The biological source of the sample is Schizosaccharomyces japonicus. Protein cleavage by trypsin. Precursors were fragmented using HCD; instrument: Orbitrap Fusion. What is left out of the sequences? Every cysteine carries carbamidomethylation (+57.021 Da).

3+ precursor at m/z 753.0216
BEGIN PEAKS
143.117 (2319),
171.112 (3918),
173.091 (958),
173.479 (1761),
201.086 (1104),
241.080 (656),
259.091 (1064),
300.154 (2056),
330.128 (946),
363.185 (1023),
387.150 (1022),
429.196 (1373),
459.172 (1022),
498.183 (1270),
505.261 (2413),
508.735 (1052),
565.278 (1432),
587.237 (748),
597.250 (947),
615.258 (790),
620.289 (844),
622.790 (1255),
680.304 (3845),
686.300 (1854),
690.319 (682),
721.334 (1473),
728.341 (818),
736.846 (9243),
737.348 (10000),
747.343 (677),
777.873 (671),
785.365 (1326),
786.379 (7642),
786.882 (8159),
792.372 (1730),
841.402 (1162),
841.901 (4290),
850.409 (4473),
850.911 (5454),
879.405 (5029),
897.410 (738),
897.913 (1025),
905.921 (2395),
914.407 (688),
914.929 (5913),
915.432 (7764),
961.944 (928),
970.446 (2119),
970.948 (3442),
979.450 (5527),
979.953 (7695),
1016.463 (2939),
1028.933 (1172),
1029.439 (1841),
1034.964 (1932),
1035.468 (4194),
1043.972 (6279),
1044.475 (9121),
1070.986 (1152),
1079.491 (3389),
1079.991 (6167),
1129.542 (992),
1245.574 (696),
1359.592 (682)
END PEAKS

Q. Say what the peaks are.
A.
143.117  a2
171.112  b2
173.091  y3-H2O++
201.086  AE internal
241.080  EE-H2O internal
259.091  EE internal
300.154  b3
330.128  AEE internal
363.185  y3
387.150  EEQ internal
429.196  b4
459.172  AEEE internal
505.261  y5
508.735  y10++
565.278  y11++
620.289  y6
622.790  y12++
680.304  y13++
686.300  b6
721.334  y7
736.846  y14++
737.348  y14++ isotope
747.343  p-NH3+++
777.873  y15-NH3++
785.365  b7
786.379  y15++
786.882  y15++ isotope
792.372  y8
841.402  y16-H2O++
841.901  y16-NH3++
850.409  y16++
850.911  y16++ isotope
879.405  y9
905.921  y17-H2O++
914.929  y17++
915.432  y17++ isotope
970.446  y18-H2O++
970.948  y18-H2O++ isotope
979.450  y18++
979.953  y18++ isotope
1016.463  y10
1034.964  y19-H2O++
1035.468  y19-NH3++
1043.972  y19++
1044.475  y19++ isotope
1070.986  y20-NH3++
1079.491  y20++
1079.991  y20++ isotope
1129.542  y11
1359.592  y13

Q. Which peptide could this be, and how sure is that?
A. VAEEEQVLDN[Deamidated]LHSATDAASEK [confident, 99%]

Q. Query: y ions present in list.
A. y3, y5, y6, y7, y8, y9, y10, y11, y12, y13, y14, y15, y16, y17, y18, y19 and y20.

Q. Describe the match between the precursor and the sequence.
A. The error is +1.6 ppm relative to the theoretical m/z of 753.0204.